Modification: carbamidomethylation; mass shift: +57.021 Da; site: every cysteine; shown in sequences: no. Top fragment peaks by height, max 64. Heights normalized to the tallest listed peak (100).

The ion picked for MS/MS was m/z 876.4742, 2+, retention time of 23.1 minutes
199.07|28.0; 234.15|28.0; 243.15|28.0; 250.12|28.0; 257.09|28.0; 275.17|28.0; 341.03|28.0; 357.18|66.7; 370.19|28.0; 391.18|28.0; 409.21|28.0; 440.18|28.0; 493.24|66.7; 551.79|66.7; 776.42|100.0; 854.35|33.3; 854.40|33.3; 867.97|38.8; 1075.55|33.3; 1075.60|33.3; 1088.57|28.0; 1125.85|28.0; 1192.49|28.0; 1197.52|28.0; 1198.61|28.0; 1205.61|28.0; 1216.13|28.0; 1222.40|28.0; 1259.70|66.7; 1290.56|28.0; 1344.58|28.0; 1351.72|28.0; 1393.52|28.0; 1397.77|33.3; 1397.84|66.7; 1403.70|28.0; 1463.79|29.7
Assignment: AFHHLAVIAAALESSSK [90%]
PTMs: none; Molecular formula: C79H126N22O23; Explained intensity: 20%; Bond coverage: 4 of 16; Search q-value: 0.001; Precursor neutral mass: 1750.934 Da; Residues whose order the peaks leave open: A1-H4, L5-A6, I8-S15, S16-K17
Assigned peaks: 234.15 is y2, 1075.60 is y11, 493.24 is b4, 776.42 is b7, 867.97 is parent-NH3^2

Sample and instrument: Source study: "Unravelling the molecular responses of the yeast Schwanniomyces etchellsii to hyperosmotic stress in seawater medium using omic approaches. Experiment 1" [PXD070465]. The digestion used trypsin. Measured on TripleTOF 6600+.